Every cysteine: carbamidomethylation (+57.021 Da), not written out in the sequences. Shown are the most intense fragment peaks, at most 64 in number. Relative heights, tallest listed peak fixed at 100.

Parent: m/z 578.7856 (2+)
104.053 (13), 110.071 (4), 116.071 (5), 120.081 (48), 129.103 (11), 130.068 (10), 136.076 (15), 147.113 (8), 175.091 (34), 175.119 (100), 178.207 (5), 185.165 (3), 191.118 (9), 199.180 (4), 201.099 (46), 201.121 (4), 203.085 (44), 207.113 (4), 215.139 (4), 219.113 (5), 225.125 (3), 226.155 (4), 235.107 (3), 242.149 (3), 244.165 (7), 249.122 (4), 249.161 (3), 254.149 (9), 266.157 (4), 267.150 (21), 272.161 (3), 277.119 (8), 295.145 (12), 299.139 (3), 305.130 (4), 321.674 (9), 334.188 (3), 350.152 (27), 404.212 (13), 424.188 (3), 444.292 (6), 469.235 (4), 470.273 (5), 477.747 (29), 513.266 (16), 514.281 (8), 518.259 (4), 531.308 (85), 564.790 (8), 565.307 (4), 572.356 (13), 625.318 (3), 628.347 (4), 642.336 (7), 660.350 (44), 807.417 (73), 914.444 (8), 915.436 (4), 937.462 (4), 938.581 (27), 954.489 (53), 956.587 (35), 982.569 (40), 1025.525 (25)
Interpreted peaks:
imm. M	104.053
imm. F	120.081
a2	175.091
y1	175.119
internal-AF-CO	191.118
b2	203.085
internal-AF	219.113
internal-PK	226.155
internal-FE-CO	249.122
y4++	266.157
internal-FF-CO	267.150
internal-FE	277.119
internal-FF	295.145
y5-H2O++	321.674
b3	350.152
y6++	404.212
internal-FFE	424.188
y7-NH3++	469.235
y7++	477.747
y8++	513.266
y4-NH3	514.281
y4	531.308
y5-H2O	642.336
y5	660.350
y6	807.417
y7-NH3	937.462
y7	954.489
y8	1025.525
Plausible peptides:
1) MAFFEPKMR: 99%
Formula: C53H81N13O12S2
Monoisotopic mass: 1155.5569 Da
Share of listed intensity explained: 69%
Cleavages seen: 6 of 8
Measured neutral mass: 1155.557 Da

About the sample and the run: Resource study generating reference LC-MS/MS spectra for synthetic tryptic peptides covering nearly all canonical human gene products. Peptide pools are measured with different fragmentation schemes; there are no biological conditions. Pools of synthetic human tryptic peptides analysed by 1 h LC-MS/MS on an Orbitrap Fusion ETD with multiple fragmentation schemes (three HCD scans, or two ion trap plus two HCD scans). Conditions of this sample: run type: standard. Precursor fragmentation: HCD. The sample consists of synthetic peptides.